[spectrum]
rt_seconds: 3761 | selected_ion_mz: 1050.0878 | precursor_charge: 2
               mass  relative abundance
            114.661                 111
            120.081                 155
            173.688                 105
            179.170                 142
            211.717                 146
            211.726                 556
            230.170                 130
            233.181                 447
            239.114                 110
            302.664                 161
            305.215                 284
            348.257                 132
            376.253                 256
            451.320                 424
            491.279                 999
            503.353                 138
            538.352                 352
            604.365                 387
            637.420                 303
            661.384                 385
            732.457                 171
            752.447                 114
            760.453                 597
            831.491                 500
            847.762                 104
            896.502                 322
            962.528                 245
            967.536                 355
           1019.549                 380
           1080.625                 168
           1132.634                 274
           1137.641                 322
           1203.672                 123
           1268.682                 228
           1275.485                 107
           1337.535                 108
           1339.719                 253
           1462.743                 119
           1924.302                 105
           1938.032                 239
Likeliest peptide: (tmtpro)-ADIGVAMGIAGSDVSK(tmtpro) (99%)
Mods: a TMTpro tag on the N-terminus and a TMTpro tag on K16
Intensity explained: 73%
Cleavages seen: 14 of 15
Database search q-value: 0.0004
Residues the ladder does not order: G11-S12
Peak identities: 305.215 (whole tag) | 348.257 (a1) | 376.253 (b1) | 451.320 (y1) | 491.279 (b2) | 538.352 (y2) | 604.365 (b3) | 637.420 (y3) | 661.384 (b4) | 732.457 (a5) | 752.447 (y4) | 760.453 (b5) | 831.491 (b6) | 896.502 (y6) | 962.528 (b7) | 967.536 (y7) | 1019.549 (b8) | 1080.625 (y8) | 1132.634 (b9) | 1137.641 (y9) | 1203.672 (b10) | 1268.682 (y10) | 1339.719 (y11) | 1462.743 (b13)

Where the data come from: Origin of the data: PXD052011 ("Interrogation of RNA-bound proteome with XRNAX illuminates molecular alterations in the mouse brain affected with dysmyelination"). The sample was taken from Mus musculus. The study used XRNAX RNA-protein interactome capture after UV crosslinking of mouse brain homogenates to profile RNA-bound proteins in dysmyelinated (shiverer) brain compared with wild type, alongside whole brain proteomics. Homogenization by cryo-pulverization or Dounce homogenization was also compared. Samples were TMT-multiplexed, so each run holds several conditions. Recorded for this sample: material: whole brain. Proteins were subjected to digestion with trypsin. Peptides were fragmented with HCD and the spectra were recorded on Q Exactive HF-X.